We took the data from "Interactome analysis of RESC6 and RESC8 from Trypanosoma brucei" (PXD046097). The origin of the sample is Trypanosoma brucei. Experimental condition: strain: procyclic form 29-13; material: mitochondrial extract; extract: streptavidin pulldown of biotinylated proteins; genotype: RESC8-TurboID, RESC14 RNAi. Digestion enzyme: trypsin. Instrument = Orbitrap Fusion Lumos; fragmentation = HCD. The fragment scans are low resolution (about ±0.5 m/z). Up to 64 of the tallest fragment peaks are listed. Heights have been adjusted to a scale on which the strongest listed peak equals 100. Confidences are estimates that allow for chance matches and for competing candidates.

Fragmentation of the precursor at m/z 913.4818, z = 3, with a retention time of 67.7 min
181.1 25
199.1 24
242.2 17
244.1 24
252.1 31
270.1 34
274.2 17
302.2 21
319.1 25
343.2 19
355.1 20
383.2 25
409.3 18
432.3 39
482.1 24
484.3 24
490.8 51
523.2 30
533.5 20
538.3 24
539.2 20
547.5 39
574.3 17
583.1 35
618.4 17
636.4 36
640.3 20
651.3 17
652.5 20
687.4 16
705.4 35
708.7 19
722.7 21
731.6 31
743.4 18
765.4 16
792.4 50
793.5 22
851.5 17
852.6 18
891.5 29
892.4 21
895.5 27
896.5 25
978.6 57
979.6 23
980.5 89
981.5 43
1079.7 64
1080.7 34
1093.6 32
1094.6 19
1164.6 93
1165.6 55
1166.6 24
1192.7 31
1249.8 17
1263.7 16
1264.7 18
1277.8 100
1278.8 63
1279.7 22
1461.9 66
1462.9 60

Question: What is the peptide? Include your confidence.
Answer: NEAAHIGGTEIALPTALTSVSSSVLGDK
Probability correct: 0.99

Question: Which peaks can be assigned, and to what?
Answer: 1277.8: b13, 1164.6: b12, 980.5: b10, 1461.9: y15, 1079.7: y11, 1278.8: b13 13C, 1462.9: y15 13C, 978.6: y10, 1165.6: b12 13C, 490.8: b10^2+, 792.4: y8, 981.5: b10 13C, 547.5: b11^2+, 432.3: y4, 636.4: b6, 583.1: b12^2+, 705.4: y7, 1080.7: y11 13C, 1093.6: b11, 731.6: y15^2+, 1192.7: y12, 523.2: b5, 891.5: y9, 319.1: y3, 244.1: b2, 979.6: y10 13C, 793.5: y8 13C, 302.2: y3-NH3, 892.4: y9 13C, 722.7: y15-H2O^2+, 1094.6: b11 13C, 618.4: y6, 851.5: b9, 1263.7: y13, 687.4: y7-H2O

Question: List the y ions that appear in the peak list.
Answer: y3, y4, y6, y7, y8, y9, y10, y11, y12, y13 and y15.

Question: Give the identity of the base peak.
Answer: m/z 1277.8 is identified as b13, representing the first 13 residues (NEAAHIGGTEIAL), charge 1+.

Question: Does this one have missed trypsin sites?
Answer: No missed sites.